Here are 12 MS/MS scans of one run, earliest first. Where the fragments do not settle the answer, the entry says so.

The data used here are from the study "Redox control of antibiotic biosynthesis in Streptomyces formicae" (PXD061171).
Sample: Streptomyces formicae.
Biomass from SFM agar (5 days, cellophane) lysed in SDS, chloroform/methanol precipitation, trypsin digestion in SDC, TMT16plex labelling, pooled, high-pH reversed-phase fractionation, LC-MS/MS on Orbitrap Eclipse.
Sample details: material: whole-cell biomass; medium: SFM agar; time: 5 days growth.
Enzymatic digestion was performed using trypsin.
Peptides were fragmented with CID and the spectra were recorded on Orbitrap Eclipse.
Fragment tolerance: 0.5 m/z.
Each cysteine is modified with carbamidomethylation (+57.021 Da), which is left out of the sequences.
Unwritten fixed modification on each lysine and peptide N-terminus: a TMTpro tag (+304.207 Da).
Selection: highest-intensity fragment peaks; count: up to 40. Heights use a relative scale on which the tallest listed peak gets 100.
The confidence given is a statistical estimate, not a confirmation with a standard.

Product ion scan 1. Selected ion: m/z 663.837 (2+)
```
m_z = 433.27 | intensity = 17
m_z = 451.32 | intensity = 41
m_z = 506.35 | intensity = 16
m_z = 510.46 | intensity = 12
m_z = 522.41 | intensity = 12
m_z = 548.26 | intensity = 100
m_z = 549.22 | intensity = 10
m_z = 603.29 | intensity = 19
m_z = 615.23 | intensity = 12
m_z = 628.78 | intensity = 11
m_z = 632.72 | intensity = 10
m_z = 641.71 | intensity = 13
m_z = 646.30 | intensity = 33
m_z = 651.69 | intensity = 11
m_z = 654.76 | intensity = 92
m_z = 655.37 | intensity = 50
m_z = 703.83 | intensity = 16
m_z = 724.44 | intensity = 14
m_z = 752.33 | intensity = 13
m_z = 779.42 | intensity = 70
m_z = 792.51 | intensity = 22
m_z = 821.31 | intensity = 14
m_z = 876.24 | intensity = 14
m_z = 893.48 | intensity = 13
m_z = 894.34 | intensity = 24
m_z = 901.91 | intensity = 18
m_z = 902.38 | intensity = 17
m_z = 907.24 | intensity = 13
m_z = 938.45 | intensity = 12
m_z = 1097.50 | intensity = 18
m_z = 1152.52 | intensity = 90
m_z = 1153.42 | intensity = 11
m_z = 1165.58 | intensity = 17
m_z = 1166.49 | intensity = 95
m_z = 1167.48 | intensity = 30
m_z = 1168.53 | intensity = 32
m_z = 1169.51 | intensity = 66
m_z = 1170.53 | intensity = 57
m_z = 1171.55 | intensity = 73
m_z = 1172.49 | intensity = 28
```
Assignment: QDMLTSGDR - 70%
Observed mass: 1325.659 Da
Labelled peaks:
* 779.42 = y7
* 894.34 = y8
* 433.27 = b1
* 548.26 = b2
* 792.51 = b4
* 893.48 = b5
* 1152.52 = b8
* 654.76 = precursor-H2O^2
* 549.22 = b2 iso1
* 1153.42 = b8 iso1

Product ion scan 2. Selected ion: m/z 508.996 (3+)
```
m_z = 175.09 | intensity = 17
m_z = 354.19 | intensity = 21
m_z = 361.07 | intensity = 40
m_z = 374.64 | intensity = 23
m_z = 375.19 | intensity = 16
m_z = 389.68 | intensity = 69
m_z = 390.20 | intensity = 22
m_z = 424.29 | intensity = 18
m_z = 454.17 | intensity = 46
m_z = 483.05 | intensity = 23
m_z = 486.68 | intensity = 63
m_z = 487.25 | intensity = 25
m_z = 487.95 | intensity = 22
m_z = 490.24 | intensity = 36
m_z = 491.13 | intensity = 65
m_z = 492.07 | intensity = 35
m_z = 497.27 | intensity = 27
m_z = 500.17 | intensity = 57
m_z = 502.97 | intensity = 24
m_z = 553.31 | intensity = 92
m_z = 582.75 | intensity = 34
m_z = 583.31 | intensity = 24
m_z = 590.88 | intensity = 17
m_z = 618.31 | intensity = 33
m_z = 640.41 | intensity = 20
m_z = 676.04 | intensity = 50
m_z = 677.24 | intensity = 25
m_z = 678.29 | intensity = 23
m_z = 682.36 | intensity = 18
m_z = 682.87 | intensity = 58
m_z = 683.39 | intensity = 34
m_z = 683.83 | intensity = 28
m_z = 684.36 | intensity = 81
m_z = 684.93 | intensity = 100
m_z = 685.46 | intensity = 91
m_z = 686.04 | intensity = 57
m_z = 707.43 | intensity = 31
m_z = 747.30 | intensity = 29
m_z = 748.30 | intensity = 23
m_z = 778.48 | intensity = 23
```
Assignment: unassigned
Observed mass: 1523.966 Da

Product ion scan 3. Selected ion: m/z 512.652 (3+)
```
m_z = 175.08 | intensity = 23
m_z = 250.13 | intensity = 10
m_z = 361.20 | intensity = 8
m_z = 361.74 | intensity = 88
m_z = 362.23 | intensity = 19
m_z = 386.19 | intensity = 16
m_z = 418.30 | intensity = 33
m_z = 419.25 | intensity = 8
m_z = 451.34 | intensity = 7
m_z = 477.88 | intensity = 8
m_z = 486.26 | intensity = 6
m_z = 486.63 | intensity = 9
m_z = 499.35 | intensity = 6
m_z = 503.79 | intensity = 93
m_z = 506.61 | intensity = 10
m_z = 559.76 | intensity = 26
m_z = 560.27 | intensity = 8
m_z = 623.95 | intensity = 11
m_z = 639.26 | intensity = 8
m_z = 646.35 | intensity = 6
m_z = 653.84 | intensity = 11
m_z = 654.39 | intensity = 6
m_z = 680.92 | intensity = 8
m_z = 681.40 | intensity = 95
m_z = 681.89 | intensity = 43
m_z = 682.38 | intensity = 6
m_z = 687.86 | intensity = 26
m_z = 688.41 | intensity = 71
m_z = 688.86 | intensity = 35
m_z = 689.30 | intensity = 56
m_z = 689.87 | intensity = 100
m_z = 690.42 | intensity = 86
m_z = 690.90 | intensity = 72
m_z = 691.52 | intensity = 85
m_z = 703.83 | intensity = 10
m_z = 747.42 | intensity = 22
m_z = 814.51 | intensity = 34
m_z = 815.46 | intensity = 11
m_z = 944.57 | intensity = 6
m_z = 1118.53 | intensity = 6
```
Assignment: IPIADKDR - 80%
Observed mass: 1534.934 Da
Labelled peaks:
* 175.08 = y1
* 361.74 = y3^2
* 1118.53 = y7
* 559.76 = y7^2
* 418.30 = b1
* 814.51 = b5
* 623.95 = b6^2
* 681.40 = b7^2
* 506.61 = precursor-H2O^3
* 815.46 = b5 iso1

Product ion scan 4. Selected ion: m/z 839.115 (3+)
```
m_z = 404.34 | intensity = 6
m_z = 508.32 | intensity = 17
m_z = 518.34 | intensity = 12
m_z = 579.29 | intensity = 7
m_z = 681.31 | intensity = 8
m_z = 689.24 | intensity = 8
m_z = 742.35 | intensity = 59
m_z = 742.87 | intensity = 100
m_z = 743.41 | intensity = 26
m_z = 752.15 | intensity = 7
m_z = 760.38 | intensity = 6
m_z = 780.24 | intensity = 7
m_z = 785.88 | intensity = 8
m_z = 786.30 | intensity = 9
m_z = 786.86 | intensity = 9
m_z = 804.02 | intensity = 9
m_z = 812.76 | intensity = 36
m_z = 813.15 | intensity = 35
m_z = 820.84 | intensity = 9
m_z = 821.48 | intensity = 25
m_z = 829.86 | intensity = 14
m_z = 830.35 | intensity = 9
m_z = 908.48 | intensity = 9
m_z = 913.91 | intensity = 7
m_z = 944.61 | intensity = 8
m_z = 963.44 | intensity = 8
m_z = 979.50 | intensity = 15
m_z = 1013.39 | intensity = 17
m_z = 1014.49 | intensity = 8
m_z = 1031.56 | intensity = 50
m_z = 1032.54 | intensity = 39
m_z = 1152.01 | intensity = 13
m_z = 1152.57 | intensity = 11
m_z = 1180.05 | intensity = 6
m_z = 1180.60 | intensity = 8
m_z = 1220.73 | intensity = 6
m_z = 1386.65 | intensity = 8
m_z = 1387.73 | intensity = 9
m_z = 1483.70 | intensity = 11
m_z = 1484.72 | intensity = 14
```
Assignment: unknown
Observed mass: 2514.323 Da

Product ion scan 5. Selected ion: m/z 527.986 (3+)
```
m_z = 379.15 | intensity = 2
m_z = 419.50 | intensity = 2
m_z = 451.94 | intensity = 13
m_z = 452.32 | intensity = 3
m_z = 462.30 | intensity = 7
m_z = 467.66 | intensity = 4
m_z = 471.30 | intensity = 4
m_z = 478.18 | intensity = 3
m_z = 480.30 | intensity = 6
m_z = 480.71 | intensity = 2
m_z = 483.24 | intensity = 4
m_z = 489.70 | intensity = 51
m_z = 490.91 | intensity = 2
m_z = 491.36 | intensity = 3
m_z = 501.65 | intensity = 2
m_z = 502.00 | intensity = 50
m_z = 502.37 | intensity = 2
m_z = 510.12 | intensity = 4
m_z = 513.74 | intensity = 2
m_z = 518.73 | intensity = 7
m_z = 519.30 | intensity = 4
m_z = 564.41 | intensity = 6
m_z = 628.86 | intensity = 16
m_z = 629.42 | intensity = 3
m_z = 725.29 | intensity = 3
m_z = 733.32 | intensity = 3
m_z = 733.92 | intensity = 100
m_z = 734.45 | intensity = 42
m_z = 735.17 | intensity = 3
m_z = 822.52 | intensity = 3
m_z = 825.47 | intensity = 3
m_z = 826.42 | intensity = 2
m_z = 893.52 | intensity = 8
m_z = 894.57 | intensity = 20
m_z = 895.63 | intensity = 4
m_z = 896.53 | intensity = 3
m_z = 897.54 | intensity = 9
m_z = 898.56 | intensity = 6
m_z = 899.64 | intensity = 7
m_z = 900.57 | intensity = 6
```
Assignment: LTTHFRPVPLP - 60%
Observed mass: 1580.936 Da
Labelled peaks:
* 825.47 = y7
* 519.30 = b2
* 628.86 = b8^2
* 451.94 = b9^3
* 733.92 = b10^2
* 489.70 = b10^3
* 491.36 = a2
* 826.42 = y7 iso1

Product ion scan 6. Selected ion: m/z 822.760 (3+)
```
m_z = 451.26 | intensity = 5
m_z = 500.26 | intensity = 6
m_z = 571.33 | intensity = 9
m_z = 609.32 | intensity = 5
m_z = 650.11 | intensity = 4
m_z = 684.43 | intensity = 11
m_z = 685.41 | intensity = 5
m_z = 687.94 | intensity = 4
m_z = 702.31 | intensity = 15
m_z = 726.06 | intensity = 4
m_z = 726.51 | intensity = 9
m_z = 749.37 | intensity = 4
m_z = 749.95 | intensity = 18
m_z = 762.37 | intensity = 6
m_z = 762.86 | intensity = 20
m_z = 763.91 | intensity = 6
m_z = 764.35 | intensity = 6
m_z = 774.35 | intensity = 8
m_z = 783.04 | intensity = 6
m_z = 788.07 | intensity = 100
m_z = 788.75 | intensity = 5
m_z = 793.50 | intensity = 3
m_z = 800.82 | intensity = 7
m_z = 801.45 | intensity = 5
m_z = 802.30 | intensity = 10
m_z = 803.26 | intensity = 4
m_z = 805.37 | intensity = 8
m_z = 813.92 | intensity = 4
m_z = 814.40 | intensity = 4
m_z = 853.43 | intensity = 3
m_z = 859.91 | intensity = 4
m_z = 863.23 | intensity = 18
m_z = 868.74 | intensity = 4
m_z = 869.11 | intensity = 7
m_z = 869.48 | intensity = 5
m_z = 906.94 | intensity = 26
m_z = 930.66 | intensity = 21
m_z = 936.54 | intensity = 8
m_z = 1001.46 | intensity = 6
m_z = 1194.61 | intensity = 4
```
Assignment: no reliable match
Observed mass: 2465.258 Da

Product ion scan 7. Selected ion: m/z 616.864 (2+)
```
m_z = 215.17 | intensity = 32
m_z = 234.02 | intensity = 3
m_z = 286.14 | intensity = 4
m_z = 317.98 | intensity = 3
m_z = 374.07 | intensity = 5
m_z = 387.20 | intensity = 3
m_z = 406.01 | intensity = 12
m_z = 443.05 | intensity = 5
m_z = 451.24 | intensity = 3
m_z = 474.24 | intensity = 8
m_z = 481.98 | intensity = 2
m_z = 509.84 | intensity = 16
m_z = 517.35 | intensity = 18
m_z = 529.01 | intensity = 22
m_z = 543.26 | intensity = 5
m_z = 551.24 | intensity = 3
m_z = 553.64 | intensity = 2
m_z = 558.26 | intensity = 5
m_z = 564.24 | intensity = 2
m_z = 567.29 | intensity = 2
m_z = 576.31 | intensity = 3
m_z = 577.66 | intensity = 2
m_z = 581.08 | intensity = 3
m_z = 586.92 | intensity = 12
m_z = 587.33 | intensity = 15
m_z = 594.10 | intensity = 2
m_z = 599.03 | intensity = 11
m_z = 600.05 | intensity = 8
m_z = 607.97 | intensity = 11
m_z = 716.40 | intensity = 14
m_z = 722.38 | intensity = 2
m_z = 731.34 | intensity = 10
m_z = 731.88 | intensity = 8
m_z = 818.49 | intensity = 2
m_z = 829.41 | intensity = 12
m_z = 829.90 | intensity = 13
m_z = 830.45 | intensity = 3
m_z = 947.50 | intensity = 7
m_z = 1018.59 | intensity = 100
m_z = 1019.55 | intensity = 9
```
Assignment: unidentified
Observed mass: 1231.713 Da

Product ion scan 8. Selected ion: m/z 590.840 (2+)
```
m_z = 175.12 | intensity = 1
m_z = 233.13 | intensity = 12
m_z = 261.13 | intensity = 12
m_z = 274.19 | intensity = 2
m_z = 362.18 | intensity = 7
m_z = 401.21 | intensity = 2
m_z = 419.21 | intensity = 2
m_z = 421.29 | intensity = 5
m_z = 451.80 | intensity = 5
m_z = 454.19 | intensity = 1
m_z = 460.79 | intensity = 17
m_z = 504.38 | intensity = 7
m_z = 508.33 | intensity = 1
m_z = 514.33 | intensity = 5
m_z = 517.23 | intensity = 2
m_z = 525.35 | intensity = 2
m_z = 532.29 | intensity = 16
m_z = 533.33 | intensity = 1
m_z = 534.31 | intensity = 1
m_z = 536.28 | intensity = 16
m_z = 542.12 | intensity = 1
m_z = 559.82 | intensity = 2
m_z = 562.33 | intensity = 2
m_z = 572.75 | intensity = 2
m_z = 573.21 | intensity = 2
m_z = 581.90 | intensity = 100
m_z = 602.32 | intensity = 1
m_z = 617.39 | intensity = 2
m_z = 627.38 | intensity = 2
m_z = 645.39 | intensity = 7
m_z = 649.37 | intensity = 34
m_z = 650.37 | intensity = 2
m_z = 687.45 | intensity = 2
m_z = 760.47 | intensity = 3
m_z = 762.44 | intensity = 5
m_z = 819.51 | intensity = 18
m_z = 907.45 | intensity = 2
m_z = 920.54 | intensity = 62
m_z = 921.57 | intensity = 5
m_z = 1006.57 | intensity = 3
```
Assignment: not identified
Observed mass: 1179.665 Da

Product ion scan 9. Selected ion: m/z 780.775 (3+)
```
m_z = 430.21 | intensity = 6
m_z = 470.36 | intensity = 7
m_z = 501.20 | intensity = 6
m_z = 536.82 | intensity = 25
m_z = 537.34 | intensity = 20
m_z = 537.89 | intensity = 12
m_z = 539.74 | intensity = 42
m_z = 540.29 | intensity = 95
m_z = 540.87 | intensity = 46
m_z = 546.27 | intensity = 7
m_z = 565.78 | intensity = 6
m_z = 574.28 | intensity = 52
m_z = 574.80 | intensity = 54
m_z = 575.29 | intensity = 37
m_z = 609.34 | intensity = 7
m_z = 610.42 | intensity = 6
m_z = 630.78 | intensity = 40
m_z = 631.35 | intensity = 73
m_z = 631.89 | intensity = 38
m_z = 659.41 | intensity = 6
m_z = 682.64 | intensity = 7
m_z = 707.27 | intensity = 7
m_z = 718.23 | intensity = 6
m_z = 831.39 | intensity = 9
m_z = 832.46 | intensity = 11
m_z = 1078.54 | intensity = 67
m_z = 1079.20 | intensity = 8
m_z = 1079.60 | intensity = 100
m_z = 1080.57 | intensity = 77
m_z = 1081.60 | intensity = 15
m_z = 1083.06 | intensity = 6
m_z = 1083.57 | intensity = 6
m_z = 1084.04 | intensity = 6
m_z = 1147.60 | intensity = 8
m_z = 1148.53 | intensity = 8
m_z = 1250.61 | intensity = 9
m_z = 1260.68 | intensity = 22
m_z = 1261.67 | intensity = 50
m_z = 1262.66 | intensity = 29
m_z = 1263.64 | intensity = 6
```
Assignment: unknown
Observed mass: 2339.303 Da

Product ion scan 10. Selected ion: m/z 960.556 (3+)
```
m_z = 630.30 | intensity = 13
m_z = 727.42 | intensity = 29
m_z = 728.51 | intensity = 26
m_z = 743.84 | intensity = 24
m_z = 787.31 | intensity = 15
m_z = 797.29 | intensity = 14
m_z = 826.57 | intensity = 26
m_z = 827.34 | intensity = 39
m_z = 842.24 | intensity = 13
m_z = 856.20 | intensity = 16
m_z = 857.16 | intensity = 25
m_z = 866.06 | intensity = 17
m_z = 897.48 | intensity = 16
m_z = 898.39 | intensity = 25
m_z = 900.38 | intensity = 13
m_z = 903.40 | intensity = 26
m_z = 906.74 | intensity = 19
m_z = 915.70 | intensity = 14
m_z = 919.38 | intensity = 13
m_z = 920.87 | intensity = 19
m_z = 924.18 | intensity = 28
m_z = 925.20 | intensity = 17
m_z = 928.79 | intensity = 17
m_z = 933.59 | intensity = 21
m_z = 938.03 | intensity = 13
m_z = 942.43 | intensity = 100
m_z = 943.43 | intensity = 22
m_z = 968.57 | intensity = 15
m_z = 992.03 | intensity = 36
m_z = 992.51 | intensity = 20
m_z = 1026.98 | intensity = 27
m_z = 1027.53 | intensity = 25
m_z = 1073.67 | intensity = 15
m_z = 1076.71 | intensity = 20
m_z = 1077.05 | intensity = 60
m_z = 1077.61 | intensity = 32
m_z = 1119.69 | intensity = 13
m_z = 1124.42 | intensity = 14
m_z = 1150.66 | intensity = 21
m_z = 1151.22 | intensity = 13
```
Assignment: unassigned
Observed mass: 2878.646 Da

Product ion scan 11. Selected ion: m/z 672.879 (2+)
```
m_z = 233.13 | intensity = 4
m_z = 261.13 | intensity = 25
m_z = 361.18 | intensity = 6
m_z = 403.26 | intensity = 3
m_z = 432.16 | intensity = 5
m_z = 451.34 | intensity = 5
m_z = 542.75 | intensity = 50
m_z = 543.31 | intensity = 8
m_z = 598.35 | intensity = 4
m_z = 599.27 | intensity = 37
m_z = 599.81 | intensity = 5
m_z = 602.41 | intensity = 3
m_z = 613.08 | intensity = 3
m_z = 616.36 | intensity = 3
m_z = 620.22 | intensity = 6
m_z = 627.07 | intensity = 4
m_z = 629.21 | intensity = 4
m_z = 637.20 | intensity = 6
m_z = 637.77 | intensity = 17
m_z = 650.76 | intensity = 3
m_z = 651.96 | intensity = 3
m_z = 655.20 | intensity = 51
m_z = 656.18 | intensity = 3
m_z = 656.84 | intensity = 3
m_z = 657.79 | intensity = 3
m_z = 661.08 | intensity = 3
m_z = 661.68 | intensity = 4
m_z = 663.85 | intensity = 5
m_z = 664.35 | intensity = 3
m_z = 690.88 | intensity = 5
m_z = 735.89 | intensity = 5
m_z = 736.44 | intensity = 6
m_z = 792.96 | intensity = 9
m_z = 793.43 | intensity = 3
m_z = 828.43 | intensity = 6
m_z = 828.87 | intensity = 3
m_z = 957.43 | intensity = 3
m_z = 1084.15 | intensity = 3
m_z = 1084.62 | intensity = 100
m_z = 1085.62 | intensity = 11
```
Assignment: not identified
Observed mass: 1343.743 Da

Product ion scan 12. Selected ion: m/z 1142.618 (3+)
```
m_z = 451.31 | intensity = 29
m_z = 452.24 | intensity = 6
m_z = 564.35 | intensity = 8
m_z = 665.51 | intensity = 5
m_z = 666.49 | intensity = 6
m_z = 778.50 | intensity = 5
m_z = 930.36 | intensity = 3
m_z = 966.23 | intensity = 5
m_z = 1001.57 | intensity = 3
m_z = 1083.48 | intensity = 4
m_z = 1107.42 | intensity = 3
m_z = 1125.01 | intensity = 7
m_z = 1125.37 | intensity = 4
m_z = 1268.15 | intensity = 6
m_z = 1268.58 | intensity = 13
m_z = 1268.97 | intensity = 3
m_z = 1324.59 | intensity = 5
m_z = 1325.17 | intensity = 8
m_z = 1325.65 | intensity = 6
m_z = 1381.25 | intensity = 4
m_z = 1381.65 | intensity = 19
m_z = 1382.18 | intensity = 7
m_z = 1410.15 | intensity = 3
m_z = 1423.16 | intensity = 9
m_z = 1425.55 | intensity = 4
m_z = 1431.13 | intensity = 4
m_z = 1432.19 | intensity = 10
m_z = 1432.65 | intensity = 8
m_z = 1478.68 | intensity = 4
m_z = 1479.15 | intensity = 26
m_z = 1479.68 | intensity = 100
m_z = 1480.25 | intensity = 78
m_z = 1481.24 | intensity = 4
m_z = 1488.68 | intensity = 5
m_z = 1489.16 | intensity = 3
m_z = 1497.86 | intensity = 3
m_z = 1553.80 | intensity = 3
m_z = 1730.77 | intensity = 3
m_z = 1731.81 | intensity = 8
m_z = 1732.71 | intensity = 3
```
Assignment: unidentified
Observed mass: 3424.832 Da